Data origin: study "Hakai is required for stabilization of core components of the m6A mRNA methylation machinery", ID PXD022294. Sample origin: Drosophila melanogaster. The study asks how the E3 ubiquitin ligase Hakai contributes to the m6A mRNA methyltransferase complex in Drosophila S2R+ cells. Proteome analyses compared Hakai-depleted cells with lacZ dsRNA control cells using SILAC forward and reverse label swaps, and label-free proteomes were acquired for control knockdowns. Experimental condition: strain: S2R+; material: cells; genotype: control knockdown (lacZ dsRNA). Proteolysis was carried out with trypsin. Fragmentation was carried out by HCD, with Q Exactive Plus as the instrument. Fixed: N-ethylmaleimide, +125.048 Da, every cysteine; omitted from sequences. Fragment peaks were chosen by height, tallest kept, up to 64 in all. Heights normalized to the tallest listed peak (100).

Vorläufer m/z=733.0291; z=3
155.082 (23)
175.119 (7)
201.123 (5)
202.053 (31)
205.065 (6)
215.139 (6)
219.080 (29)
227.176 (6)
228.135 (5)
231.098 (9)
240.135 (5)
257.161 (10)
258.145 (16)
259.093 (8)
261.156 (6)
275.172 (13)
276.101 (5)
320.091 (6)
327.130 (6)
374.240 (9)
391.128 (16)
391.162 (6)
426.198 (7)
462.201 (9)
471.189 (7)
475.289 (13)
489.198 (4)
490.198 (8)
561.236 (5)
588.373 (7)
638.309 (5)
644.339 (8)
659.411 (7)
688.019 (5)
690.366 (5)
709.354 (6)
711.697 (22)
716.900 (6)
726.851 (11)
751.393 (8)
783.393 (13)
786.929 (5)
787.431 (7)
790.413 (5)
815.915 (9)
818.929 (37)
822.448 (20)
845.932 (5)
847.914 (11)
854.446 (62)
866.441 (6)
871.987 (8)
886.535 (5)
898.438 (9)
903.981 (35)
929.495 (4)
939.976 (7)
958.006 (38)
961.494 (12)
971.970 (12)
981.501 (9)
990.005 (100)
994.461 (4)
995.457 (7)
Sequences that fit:
* AM[Oxidation]GDVAGM[Oxidation]NRFENLALTVQK, confident
Mods: oxidation on M2 and oxidation on M8 | Matched intensity: 75% | Bonds covered: 14 of 19 | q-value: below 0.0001 | Measured neutral mass: 2196.065 Da
Interpreted peaks: 990.005 [y18^2], 854.446 [y15^2], 958.006 [y18-CH4SO^2], 818.929 [y14^2], 903.981 [y16^2], 219.080 [b2], 155.082 [b2-CH4SO], 711.697 [precursor-CH4SO^3], 822.448 [y15-CH4SO^2], 258.145 [y2-NH3], 391.128 [b4], 275.172 [y2], 475.289 [y4], 961.494 [y17^2], 257.161 [y2-H2O], 462.201 [a5], 374.240 [y3], 981.501 [y18-NH3^2], 490.198 [b5], 871.987 [y16-CH4SO^2], 588.373 [y5], 426.198 [b5-CH4SO], 787.431 [y14-CH4SO^2 isotope], 659.411 [y6], 215.139 [int(LT)], 391.162 [int(FEN)], 205.065 [int(M[Oxidation]G)], 709.354 [y19^3], 320.091 [int(M[Oxidation]GD)], 327.130 [b4-CH4SO], 716.900 [y12^2], 276.101 [b3], 228.135 [int(NL)], 886.535 [y8], 845.932 [y15-NH3^2], 790.413 [y13^2], 201.123 [int(TV)], 786.929 [y14-CH4SO^2], 561.236 [b6], 929.495 [y17-CH4SO^2]